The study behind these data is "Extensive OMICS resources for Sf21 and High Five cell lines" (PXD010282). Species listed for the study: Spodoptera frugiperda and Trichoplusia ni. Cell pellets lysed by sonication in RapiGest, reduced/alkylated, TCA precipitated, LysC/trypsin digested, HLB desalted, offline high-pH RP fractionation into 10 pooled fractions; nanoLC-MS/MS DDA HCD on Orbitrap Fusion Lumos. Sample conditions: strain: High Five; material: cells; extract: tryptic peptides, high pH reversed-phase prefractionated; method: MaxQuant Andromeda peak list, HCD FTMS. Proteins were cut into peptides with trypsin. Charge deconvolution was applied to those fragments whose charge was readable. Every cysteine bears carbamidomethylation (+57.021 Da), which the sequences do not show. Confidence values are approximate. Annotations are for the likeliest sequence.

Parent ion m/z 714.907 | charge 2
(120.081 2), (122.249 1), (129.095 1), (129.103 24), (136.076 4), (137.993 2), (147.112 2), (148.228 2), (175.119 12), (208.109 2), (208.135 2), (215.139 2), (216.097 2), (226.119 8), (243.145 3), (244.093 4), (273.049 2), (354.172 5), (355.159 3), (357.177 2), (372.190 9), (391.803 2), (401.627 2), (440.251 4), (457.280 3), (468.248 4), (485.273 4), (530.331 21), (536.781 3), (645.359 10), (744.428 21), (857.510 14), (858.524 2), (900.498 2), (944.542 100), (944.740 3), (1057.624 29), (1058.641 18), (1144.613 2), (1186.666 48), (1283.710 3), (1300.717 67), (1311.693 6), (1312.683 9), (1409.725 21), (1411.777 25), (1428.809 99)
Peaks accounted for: {"y1": 175.119, "int. NE-CO": 216.097, "b2-NH3": 226.119, "b2": 243.145, "int. NE": 244.093, "b3-H2O": 354.172, "b3-NH3": 355.159, "int. NEI": 357.177, "b3": 372.190, "a4": 457.280, "b4-NH3": 468.248, "b4": 485.273, "y4": 530.331, "y5": 645.359, "y6": 744.428, "y7": 857.510, "y8": 944.542, "y9": 1057.624, "y10": 1186.666, "y11": 1300.717, "precursor": 1428.809}
Suggested sequence: KNEISLVDLIER
Probability: 0.99
Elemental formula: C62H109N17O21
Theoretical neutral mass: 1427.7984 Da
Share of listed intensity explained: 76%
Cleavages seen: 9 of 11
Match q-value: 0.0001
Residues the ladder does not order: L9-E11